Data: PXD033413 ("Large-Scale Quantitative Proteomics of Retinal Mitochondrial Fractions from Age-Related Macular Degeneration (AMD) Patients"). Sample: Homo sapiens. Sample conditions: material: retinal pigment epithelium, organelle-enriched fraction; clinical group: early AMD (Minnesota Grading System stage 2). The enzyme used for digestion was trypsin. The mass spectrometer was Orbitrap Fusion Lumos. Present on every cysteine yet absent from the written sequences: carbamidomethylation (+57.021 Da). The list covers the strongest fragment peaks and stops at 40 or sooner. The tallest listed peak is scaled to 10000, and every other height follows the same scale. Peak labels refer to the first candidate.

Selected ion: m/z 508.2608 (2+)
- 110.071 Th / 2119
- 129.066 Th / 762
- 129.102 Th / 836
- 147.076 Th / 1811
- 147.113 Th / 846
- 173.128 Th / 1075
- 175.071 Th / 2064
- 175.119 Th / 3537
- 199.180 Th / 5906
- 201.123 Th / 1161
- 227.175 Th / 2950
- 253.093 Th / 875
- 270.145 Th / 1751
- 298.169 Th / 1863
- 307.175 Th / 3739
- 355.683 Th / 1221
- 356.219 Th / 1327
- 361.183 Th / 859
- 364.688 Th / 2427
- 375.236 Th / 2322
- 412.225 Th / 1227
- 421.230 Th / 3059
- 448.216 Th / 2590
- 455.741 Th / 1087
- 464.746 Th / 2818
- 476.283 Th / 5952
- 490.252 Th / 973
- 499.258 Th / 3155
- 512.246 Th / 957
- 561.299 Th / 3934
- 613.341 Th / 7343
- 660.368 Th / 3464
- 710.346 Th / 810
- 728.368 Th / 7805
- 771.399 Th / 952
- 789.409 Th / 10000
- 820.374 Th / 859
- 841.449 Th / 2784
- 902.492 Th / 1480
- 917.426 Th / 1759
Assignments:
| m/z | ion |
|---|---|
| 175.119 | y1 +R |
| 375.236 | y3 +SI |
| 476.283 | y4 +T |
| 613.341 | y5 +H |
| 307.175 | y5++ |
| 728.368 | y6 +D |
| 364.688 | y6++ |
| 841.449 | y7 +L |
| 421.230 | y7++ |
| 464.746 | y8++ +S |
| 175.071 | b2 +SS |
| 298.169 | y5-H2O++ |
| 355.683 | y6-H2O++ |
| 412.225 | y7-H2O++ |
| 455.741 | y8-H2O++ |
| 270.145 | b3-H2O |
| 147.076 | a2 |
| 499.258 | precursor-H2O++ |
| 173.128 | internal-SL-CO |
| 201.123 | internal-SL |
| 253.093 | internal-DH |
| 110.071 | imm. H |
First choice: SSLDHTSIR - near certain, 99%
Modifications: none
Elemental formula: C41H70N14O16
Calculated mass: 1014.5094 Da
Intensity explained: 60%
Cleavages seen: 7 of 8
Source protein: Cytochrome c1, heme protein, mitochondrial (CYC1, P08574)
Position in protein: 103-111
Measured neutral mass: 1014.507 Da
Peptide ends: one end was not made by the enzyme
Order taken from the database: S7-I8